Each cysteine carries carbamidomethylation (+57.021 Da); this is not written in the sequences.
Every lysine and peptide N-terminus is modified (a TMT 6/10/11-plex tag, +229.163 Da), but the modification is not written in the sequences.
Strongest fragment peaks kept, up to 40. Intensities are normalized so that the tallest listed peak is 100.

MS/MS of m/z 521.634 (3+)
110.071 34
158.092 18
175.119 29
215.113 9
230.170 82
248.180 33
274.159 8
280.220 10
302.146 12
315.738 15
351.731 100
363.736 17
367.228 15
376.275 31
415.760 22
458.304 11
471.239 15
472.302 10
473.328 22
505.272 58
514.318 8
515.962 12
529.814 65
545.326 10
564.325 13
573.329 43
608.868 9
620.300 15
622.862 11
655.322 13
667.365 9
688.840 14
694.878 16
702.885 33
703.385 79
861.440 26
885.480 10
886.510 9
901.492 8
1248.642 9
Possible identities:
1) KDQLDSVSGR | 99%
Modifications: only the fixed ones; Calculated monoisotopic mass: 1561.8830 Da; Intensity explained: 54%; Bond coverage: 7 of 9; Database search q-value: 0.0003
Labelled peaks: 158.092 (y1-NH3) | 175.119 (y1) | 215.113 (y2-NH3) | 230.170 (whole tag) | 302.146 (y3-NH3) | 351.731 (b2²⁺) | 415.760 (b3²⁺) | 472.302 (b4²⁺) | 505.272 (y5) | 515.962 (precursor-NH3³⁺) | 529.814 (b5²⁺) | 564.325 (b6-H2O²⁺) | 573.329 (b6²⁺) | 620.300 (y6) | 622.862 (b7²⁺) | 861.440 (y8)

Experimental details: Organisms in this study: Homo sapiens and Mus musculus. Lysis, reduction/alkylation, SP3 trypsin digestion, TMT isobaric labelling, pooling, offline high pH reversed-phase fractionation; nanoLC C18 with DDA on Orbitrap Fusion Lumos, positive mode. Protease: trypsin. Frag. method: HCD.